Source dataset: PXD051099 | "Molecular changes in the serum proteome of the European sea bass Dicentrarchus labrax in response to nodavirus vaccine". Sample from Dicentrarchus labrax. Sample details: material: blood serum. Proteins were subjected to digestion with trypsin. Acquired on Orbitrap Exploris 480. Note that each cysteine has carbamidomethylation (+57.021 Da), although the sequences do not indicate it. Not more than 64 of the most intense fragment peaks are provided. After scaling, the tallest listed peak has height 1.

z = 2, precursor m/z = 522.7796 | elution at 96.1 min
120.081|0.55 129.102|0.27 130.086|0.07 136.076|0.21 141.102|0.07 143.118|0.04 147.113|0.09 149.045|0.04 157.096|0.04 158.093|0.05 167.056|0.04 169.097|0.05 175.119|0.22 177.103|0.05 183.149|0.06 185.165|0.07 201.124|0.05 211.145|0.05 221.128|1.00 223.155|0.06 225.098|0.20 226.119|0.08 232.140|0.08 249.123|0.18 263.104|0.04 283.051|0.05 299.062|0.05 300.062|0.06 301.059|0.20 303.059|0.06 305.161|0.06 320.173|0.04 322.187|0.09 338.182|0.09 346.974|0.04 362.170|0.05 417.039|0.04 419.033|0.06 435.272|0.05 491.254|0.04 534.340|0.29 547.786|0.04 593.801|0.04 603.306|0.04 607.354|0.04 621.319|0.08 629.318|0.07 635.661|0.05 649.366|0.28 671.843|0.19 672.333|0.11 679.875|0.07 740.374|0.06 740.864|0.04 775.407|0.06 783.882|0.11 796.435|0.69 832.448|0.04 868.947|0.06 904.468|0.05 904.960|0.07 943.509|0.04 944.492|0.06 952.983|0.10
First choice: TFFDVIFR
Probability: 99%
Monoisotopic mass: 1043.5440 Da; Share of listed intensity explained: 49%; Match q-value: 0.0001; From protein: Apolipoprotein Ba (apoba, A0A8C4DSJ0); Location: 3970-3977; Taxon: Dicentrarchus labrax; Order not fixed by the main ion series: none
Peak identities:
120.081|0.55 [immonium F] 129.102|0.27 [n/a] 130.086|0.07 [n/a] 136.076|0.21 [n/a] 141.102|0.07 [n/a] 143.118|0.04 [n/a] 147.113|0.09 [n/a] 149.045|0.04 [n/a] 157.096|0.04 [n/a] 158.093|0.05 [y1-NH3] 167.056|0.04 [n/a] 169.097|0.05 [n/a] 175.119|0.22 [y1] 177.103|0.05 [n/a] 183.149|0.06 [n/a] 185.165|0.07 [n/a] 201.124|0.05 [n/a] 211.145|0.05 [n/a] 221.128|1.00 [a2] 223.155|0.06 [n/a] 225.098|0.20 [n/a] 226.119|0.08 [n/a] 232.140|0.08 [n/a] 249.123|0.18 [b2] 263.104|0.04 [internal-FD] 283.051|0.05 [n/a] 299.062|0.05 [n/a] 300.062|0.06 [n/a] 301.059|0.20 [n/a] 303.059|0.06 [n/a] 305.161|0.06 [y2-NH3] 320.173|0.04 [n/a] 322.187|0.09 [y2] 338.182|0.09 [n/a] 346.974|0.04 [n/a] 362.170|0.05 [internal-FDV] 417.039|0.04 [n/a] 419.033|0.06 [n/a] 435.272|0.05 [y3] 491.254|0.04 [n/a] 534.340|0.29 [y4] 547.786|0.04 [n/a] 593.801|0.04 [n/a] 603.306|0.04 [n/a] 607.354|0.04 [n/a] 621.319|0.08 [n/a] 629.318|0.07 [n/a] 635.661|0.05 [n/a] 649.366|0.28 [y5] 671.843|0.19 [n/a] 672.333|0.11 [n/a] 679.875|0.07 [n/a] 740.374|0.06 [n/a] 740.864|0.04 [n/a] 775.407|0.06 [n/a] 783.882|0.11 [n/a] 796.435|0.69 [y6] 832.448|0.04 [n/a] 868.947|0.06 [n/a] 904.468|0.05 [n/a] 904.960|0.07 [n/a] 943.509|0.04 [y7] 944.492|0.06 [n/a] 952.983|0.10 [n/a]